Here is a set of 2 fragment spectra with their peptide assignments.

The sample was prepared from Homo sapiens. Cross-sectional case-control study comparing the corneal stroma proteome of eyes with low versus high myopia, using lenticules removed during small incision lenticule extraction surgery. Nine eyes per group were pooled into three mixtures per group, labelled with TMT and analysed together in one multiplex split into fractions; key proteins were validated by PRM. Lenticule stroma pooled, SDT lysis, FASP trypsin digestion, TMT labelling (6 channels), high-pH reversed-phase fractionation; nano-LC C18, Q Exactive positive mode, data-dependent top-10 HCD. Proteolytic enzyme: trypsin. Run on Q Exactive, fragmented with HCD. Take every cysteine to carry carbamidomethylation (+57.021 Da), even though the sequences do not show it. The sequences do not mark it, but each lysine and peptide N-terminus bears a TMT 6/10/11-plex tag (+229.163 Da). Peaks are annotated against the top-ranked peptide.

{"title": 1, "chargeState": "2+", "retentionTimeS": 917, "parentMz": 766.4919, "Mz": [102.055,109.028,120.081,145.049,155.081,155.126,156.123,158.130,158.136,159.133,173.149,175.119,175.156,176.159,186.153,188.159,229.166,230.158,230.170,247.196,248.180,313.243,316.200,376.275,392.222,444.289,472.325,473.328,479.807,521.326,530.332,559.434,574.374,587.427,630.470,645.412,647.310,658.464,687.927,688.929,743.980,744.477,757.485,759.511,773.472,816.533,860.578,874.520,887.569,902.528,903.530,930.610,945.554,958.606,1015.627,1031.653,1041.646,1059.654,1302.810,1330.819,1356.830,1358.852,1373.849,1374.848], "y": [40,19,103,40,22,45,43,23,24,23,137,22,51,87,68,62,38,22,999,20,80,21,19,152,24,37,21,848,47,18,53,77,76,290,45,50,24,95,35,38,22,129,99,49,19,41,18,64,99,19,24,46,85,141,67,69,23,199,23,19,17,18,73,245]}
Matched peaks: 230.170 [intact tag], 376.275 [y1], 444.289 [b5++], 473.328 [y2], 479.807 [b6++], 521.326 [b7-H2O++], 530.332 [b7++], 559.434 [a1], 574.374 [y3], 587.427 [b1], 630.470 [a2], 645.412 [y4], 658.464 [b2], 757.485 [p-H2O++], 759.511 [b3], 773.472 [y6], 816.533 [b4], 874.520 [y7], 887.569 [b5], 930.610 [a6], 945.554 [y8], 958.606 [b6], 1031.653 [a7], 1041.646 [b7-H2O], 1059.654 [b7]
Top hit: KATGAATPK
Posterior probability: 99%
Formula: C60[13C]12H125N14[15N]3O18
Bond coverage: 8 of 8
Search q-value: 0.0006

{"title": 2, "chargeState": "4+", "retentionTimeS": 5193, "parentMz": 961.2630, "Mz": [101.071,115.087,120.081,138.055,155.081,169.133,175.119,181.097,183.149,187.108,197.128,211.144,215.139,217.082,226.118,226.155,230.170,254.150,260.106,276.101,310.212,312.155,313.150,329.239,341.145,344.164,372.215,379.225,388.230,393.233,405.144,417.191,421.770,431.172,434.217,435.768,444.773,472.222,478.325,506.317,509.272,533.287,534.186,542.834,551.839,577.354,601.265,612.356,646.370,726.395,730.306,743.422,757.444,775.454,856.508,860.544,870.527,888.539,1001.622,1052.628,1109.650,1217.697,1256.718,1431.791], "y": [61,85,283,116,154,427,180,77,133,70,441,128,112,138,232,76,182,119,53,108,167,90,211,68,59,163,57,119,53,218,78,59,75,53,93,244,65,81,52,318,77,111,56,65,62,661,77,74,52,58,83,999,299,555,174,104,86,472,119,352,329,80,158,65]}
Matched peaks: 101.071 [imm. Q], 120.081 [imm. F], 155.081 [int GP], 169.133 [int PV-CO], 175.119 [y1], 183.149 [int LP-CO], 197.128 [int PV], 211.144 [int LP], 215.139 [int TI], 217.082 [int TD], 226.118 [int PQ], 230.170 [intact tag], 254.150 [int GPV], 260.106 [int VC], 276.101 [int M[+15.9949]Q], 310.212 [int PVL], 312.155 [int VDP], 313.150 [int PQS], 341.145 [int DPQ], 344.164 [int PVM[+15.9949]], 372.215 [y6++], 393.233 [b1], 405.144 [int M[+15.9949]QE], 417.191 [y3-NH3], 434.217 [y3], 472.222 [int PVM[+15.9949]Q], 478.325 [a2], 506.317 [b2], 509.272 [int PQSPV], 533.287 [y4], 534.186 [int M[+15.9949]QEE], 577.354 [b3], 601.265 [int PVM[+15.9949]QE], 646.370 [y5], 726.395 [y6-NH3], 730.306 [int PVM[+15.9949]QEE], 743.422 [y6], 757.444 [b5-H2O], 775.454 [b5], 856.508 [y7], 860.544 [a6], 870.527 [b6-H2O], 888.539 [b6], 1001.622 [b7], 1052.628 [y9], 1109.650 [y10], 1217.697 [b9], 1256.718 [y11], 1431.791 [b11]
Top hit: YIAPTILTDVDPQSPVM[+15.9949]QEEIFGPVLPIVCVR
Posterior probability: 99%
Formula: C172[13C]4H282N39[15N]O51S2
Bond coverage: 17 of 31
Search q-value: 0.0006